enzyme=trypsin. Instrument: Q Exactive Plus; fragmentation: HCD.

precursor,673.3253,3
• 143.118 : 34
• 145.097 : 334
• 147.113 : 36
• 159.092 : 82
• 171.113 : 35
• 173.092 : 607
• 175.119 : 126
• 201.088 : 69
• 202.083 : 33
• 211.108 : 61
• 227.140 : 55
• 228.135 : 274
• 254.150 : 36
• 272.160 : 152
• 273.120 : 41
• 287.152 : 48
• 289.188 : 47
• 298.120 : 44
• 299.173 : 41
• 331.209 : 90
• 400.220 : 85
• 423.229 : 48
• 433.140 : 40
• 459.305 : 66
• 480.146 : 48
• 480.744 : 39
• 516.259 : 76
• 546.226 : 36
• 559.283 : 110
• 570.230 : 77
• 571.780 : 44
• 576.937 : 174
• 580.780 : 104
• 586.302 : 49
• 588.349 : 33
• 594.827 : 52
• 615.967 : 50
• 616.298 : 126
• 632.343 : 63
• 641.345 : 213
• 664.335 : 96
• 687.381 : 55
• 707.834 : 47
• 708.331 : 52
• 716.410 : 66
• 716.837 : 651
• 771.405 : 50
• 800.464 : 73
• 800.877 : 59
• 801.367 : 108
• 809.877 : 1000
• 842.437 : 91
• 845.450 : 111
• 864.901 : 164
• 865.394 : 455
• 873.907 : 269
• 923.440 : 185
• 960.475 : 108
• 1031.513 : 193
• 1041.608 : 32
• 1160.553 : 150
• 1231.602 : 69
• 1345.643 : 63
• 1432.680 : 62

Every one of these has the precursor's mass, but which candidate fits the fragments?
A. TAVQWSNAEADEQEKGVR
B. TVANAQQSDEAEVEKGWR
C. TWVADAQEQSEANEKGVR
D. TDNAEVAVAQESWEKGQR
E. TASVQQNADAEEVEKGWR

Option A. In terms of matched b and y ions, the counts are 25 for A, 4 for B, 5 for C, 1 for D and 4 for E.

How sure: 99%
Peak identities:
143.118 → internal AV-28
145.097 → a2
159.092 → W immonium
171.113 → internal AV
173.092 → b2
175.119 → y1
201.088 → internal AE
202.083 → internal SN
228.135 → internal VQ
254.150 → b3-18
272.160 → b3
273.120 → internal SNA
299.173 → internal AVQ
331.209 → y3
400.220 → b4
423.229 → y7^2
459.305 → y4
480.744 → y8^2
516.259 → y9^2
571.780 → y10-18^2
580.780 → y10^2
586.302 → b5
588.349 → y5
615.967 → y16^3
616.298 → y11^2
707.834 → y13-18^2
708.331 → y13-17^2
716.410 → y6
716.837 → y13^2
800.877 → y14-18^2
801.367 → y14-17^2
809.877 → y14^2
845.450 → y7
864.901 → y15-18^2
865.394 → y15-17^2
873.907 → y15^2
923.440 → y16^2
960.475 → y8
1031.513 → y9
1160.553 → y10
1231.602 → y11
1345.643 → y12
1432.680 → y13